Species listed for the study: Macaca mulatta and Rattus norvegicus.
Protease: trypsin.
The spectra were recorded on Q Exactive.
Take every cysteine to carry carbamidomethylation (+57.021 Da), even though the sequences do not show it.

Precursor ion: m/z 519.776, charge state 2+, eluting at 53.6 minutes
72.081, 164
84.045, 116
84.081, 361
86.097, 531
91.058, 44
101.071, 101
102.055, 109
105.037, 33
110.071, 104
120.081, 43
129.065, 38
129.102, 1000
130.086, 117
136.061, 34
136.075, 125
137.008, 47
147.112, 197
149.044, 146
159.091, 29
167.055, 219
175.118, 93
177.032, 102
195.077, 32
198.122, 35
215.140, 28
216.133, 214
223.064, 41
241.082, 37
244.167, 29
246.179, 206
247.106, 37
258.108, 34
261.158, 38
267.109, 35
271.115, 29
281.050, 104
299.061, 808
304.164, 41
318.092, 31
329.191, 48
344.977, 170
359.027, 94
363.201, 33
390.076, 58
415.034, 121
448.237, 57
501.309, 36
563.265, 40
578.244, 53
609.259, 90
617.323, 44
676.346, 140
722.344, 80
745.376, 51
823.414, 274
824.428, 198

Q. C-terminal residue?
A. K, lysine.

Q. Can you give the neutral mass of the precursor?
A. 1037.537 Da, which is the difference m/z − 1.00728 multiplied by 2.

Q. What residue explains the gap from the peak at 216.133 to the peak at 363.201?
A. The gap comes to 147.068. The residue that fits is phenylalanine (F), residue mass 147.068.

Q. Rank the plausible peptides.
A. SKFLDSDVK
Conf.: 0.99

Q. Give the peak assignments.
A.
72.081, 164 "Imm-V"
84.045, 116 "unassigned"
84.081, 361 "Imm-K-NH3"
86.097, 531 "Imm-L/I"
91.058, 44 "unassigned"
101.071, 101 "unassigned"
102.055, 109 "unassigned"
105.037, 33 "unassigned"
110.071, 104 "unassigned"
120.081, 43 "Imm-F"
129.065, 38 "unassigned"
129.102, 1000 "y1-H2O"
130.086, 117 "y1-NH3"
136.061, 34 "unassigned"
136.075, 125 "unassigned"
137.008, 47 "unassigned"
147.112, 197 "y1"
149.044, 146 "unassigned"
159.091, 29 "unassigned"
167.055, 219 "unassigned"
175.118, 93 "unassigned"
177.032, 102 "unassigned"
195.077, 32 "unassigned"
198.122, 35 "b2-H2O"
215.140, 28 "unassigned"
216.133, 214 "b2"
223.064, 41 "unassigned"
241.082, 37 "unassigned"
244.167, 29 "unassigned"
246.179, 206 "y2"
247.106, 37 "unassigned"
258.108, 34 "unassigned"
261.158, 38 "unassigned"
267.109, 35 "unassigned"
271.115, 29 "unassigned"
281.050, 104 "unassigned"
299.061, 808 "unassigned"
304.164, 41 "unassigned"
318.092, 31 "internal-DSD"
329.191, 48 "unassigned"
344.977, 170 "unassigned"
359.027, 94 "unassigned"
363.201, 33 "b3"
390.076, 58 "unassigned"
415.034, 121 "unassigned"
448.237, 57 "y4"
501.309, 36 "unassigned"
563.265, 40 "y5"
578.244, 53 "unassigned"
609.259, 90 "unassigned"
617.323, 44 "unassigned"
676.346, 140 "y6"
722.344, 80 "unassigned"
745.376, 51 "unassigned"
823.414, 274 "y7"
824.428, 198 "unassigned"